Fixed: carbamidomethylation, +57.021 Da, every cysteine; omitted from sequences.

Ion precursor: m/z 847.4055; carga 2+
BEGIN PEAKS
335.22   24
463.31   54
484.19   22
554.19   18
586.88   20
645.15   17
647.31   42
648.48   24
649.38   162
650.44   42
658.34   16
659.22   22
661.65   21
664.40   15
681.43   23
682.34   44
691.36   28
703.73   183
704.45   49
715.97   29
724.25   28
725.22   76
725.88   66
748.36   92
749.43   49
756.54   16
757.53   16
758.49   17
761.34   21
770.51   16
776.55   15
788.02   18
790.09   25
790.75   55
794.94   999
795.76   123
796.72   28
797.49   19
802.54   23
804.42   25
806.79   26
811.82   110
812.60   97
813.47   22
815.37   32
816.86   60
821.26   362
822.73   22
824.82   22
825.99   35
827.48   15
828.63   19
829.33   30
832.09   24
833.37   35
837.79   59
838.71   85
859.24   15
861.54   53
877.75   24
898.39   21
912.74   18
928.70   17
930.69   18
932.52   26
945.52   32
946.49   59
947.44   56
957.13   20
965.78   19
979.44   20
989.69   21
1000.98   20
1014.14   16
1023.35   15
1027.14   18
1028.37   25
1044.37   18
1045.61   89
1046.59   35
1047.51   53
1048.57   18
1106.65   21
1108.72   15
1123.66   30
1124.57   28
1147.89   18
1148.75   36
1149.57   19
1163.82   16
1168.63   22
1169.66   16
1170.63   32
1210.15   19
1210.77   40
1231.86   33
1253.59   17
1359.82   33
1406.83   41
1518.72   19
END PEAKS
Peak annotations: y(2)+ = 335.22 | y(3)+ = 463.31 | y(4)+ = 649.38 | y(5)+ = 748.36 | y(6)+ = 861.54 | y(7)+ = 932.52 | y(8)+ = 1047.51 | y(11)+ = 1406.83 | y(11)++ = 703.73 | b(5)+ = 484.19 | b(6)+ = 647.31 | b(8)+ = 833.37 | b(9)+ = 946.49 | b(10)+ = 1045.61 | b(12)+ = 1359.82 | b(8)-H2O+ = 815.37 | precursor-H2O++ = 838.71 | y(4)+ isotope = 650.44 | y(5)+ isotope = 749.43 | b(10)+ isotope = 1046.59 | y(8)+ isotope = 1048.57
Best hit: TGEPVYN[Deamidated]AIVWQCR - near certain
Modifications: deamidation on N7 | Chemical formula: C75H112N20O23S | Theoretical neutral mass: 1692.7930 Da | Mass error: +2.0 ppm | Intensity explained: 26% | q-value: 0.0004 | Protein match: Glycerol kinase (glpK, A0AAC9W3D5) | Location: 93-106 | Stretches of unproven order: T1-E3, P4-V5, C13-R14

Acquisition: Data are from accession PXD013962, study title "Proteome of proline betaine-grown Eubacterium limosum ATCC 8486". The origin of the sample is Eubacterium limosum. The sample: strain: ATCC 8486; material: cells; medium: defined medium with 50 mM proline betaine; treatment: growth substrate proline betaine. For digestion, trypsin was used. These spectra were measured on Orbitrap Fusion. MS2 resolution: low (0.5 m/z tolerance).